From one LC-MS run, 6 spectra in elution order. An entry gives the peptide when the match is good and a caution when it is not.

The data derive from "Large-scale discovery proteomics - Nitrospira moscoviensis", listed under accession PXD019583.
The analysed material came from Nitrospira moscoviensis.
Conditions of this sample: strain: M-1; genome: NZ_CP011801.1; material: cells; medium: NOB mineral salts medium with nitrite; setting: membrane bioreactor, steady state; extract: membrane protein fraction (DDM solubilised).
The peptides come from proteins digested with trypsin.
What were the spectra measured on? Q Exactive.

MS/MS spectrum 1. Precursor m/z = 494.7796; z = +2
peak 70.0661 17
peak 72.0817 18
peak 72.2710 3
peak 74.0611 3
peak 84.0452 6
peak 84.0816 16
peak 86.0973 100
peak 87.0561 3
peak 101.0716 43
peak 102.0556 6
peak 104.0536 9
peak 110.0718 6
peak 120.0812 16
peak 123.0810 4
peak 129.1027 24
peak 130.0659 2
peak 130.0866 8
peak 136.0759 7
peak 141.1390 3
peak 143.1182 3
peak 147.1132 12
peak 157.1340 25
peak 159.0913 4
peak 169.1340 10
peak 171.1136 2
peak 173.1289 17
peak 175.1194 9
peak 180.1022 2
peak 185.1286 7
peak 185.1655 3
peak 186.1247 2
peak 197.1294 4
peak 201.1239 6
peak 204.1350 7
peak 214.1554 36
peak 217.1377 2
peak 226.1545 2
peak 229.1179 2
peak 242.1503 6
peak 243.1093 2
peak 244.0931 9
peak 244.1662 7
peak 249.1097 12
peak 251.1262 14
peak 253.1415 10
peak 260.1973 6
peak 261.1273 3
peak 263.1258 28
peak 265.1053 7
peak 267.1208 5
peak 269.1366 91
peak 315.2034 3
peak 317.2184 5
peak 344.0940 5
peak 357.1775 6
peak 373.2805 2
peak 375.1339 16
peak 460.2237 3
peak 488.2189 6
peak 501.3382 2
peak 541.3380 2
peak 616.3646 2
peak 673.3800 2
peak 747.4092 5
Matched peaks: y1 +K 147.1132 | y2 +I 260.1973 | y3 +I 373.2805 | y4 +Q 501.3382 | y5 +D 616.3646 | y6 +M 747.4092 | b2 +[+57.0215]-AL 242.1503 | b4 +MD 488.2189 | y1-H2O 129.1027 | y1-NH3 130.0866 | a1 101.0716 | a2 214.1554 | a4 460.2237 | int DQI 357.1775 | int MDQ 375.1339 | Imm-Q-NH3 84.0452 | Imm-K-NH3 84.0816 | Imm-L/I 86.0973 | Imm-M 104.0536
Putative peptide: [+57.0215]-ALMDQIIK [moderate]

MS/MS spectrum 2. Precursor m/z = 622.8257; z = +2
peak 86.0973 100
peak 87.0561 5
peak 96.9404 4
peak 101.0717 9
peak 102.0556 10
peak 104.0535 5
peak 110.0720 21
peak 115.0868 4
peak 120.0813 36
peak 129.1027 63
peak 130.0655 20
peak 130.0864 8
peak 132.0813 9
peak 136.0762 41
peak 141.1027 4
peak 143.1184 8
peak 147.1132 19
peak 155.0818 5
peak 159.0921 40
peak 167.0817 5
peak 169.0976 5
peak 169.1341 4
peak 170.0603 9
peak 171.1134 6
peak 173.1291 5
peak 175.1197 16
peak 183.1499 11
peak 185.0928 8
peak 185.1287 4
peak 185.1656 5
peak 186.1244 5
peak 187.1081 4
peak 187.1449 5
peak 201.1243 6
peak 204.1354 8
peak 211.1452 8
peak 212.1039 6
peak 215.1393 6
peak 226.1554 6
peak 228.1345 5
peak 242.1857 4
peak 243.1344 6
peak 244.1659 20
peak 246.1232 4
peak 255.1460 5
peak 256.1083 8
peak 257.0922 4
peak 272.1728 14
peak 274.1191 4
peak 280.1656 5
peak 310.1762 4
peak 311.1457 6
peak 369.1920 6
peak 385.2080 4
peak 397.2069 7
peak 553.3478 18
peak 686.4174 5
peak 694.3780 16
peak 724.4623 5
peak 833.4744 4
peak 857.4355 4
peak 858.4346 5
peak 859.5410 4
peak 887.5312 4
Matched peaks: y1 +K 147.1132 | y2 +Y 310.1762 | y3 +S 397.2069 | y6 +PSI 694.3780 | y7 +Y 857.4355 | b2 +WS 274.1191 | y1-H2O 129.1027 | y1-NH3 130.0864 | b2-H2O 256.1083 | b3-H2O 369.1920 | a2 246.1232 | int PSIS 385.2080 | Imm-L/I 86.0973 | Imm-Y 136.0762 | Imm-W 159.0921 | y7 isotope 858.4346
Putative peptide: WSLYPSISYK with an M+1 precursor [strong]

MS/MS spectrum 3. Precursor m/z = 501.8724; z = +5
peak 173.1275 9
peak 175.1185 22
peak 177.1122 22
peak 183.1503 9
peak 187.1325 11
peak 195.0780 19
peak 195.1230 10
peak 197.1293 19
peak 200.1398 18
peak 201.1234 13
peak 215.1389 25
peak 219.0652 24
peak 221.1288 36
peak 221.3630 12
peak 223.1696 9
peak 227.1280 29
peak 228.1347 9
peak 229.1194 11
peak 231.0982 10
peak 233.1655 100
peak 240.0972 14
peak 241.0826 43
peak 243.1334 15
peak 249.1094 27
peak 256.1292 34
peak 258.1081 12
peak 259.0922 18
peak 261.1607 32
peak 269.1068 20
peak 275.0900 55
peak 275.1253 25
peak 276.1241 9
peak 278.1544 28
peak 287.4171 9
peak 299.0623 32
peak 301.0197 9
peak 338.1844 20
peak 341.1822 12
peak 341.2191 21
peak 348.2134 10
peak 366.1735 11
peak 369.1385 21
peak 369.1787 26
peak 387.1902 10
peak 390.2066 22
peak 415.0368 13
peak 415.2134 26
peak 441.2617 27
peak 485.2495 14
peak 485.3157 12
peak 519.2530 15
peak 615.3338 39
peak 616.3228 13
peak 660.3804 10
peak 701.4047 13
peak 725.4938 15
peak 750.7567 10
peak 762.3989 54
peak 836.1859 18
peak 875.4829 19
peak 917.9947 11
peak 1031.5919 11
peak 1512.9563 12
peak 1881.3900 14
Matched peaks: y2 +MK 278.1544 | y3 +H 415.2134 | y5 +SL 615.3338 | y6 +F 762.3989 | y7 +L 875.4829 | b2 +FL 261.1607 | b3 +E 390.2066 | a2 233.1655 | int SLH 338.1844 | int FSLH 485.2495
Putative peptide: FLEEQIEEAKKQGVLFSLHMK with an M+1 precursor [strong]

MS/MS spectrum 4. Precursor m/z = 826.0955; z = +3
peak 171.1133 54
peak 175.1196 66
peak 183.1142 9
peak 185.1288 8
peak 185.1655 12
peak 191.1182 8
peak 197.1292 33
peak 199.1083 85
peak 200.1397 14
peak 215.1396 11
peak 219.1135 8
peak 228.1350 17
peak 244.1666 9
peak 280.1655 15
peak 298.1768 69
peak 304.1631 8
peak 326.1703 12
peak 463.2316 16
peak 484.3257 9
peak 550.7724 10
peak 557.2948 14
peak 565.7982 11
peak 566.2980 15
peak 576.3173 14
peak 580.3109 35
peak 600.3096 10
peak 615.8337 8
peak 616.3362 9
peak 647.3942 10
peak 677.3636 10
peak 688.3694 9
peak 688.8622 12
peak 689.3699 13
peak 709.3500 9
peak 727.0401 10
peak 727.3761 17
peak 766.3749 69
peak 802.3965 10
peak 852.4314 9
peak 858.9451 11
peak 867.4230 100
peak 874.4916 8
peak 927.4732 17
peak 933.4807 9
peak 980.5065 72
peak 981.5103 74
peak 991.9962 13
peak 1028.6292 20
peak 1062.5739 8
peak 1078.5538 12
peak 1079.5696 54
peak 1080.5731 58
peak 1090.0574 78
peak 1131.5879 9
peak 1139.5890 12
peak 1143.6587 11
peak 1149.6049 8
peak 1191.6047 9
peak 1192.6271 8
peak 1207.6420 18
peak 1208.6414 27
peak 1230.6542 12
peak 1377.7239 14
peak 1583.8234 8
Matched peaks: no assignments
Putative peptide: unknown

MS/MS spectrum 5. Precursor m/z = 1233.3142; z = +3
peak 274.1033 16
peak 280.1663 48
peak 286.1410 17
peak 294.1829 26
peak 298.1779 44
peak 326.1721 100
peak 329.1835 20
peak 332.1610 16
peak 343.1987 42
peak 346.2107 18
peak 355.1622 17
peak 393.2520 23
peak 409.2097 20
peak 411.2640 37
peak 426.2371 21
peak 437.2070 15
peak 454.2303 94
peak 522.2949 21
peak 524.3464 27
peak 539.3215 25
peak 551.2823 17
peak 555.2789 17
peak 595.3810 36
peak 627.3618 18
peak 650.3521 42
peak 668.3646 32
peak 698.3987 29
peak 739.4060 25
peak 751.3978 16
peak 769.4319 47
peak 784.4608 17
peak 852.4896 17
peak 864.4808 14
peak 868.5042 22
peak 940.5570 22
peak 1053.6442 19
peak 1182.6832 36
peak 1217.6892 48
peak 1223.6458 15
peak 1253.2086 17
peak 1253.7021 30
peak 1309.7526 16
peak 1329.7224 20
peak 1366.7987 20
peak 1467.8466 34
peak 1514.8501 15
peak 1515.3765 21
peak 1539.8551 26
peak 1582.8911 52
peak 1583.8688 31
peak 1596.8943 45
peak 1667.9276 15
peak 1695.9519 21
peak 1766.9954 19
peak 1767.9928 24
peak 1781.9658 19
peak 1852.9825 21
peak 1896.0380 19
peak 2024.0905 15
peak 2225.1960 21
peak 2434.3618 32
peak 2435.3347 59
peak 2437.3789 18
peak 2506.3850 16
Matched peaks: y5 627.3618 | y6 +A 698.3987 | y7 +A 769.4319 | y8 +V 868.5042 | y12 1329.7224 | y14 +PI 1539.8551 | y15 +G 1596.8943 | y16 +A 1667.9276 | y17 +N 1781.9658 | y18 +A 1852.9825 | y23++ 1223.6458 | b3 +GLD 286.1410 | y8-NH3++ 426.2371 | y10-H2O++ 539.3215 | b4-H2O 355.1622 | b5-H2O 454.2303 | b6-H2O 555.2789 | b7-H2O 668.3646 | int PSF 332.1610 | int VAAT 343.1987
Putative peptide: GLDSVTLTYSGGVYPSFVANAGPIFSNLVAATLTHR with an M+2 precursor [strong]

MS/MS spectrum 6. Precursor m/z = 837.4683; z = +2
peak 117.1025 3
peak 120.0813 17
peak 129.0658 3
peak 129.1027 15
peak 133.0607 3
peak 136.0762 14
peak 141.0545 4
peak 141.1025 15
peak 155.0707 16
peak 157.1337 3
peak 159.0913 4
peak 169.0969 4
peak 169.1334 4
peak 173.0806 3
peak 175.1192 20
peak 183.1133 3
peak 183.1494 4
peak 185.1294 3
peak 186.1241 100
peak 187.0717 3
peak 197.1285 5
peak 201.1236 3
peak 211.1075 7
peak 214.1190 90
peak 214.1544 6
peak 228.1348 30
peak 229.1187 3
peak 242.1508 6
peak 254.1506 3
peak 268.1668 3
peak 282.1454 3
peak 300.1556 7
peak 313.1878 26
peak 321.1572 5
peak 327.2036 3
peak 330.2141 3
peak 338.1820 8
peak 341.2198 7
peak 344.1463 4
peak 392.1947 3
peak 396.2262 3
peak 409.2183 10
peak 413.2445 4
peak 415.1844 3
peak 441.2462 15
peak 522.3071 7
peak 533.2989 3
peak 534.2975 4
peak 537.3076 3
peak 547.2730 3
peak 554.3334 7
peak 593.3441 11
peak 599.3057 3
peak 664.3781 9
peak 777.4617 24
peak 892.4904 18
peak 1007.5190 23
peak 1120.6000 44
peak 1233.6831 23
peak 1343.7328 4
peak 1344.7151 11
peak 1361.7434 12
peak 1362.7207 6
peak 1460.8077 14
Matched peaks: y1 +R 175.1192 | y2 +Y 338.1820 | y3 +A 409.2183 | y4 +L 522.3071 | y5 +A 593.3441 | y6 +A 664.3781 | y7 +L 777.4617 | y8 +D 892.4904 | y9 +D 1007.5190 | y10 +L 1120.6000 | y11 +I 1233.6831 | y12 +Q 1361.7434 | y13 +V 1460.8077 | b2 +[+57.0215]-GV 214.1190 | b3 +V 313.1878 | b4 +Q 441.2462 | b5 +I 554.3334 | y2-NH3 321.1572 | y3-NH3 392.1947 | y12-H2O 1343.7328 | y12-NH3 1344.7151 | b5-NH3 537.3076 | a2 186.1241 | int LA-CO 157.1337 | int LA 185.1294 | int LD-CO 201.1236 | int QI-CO 214.1544 | int VQ 228.1348 | int LD 229.1187 | int QI 242.1508 | int DLA 300.1556 | int VVQ 327.2036 | int VQI 341.2198 | int LDD 344.1463 | int DDLA 415.1844 | Imm-Y 136.0762
Putative peptide: [+57.0215]-GVVQILDDLAALAYR [moderate]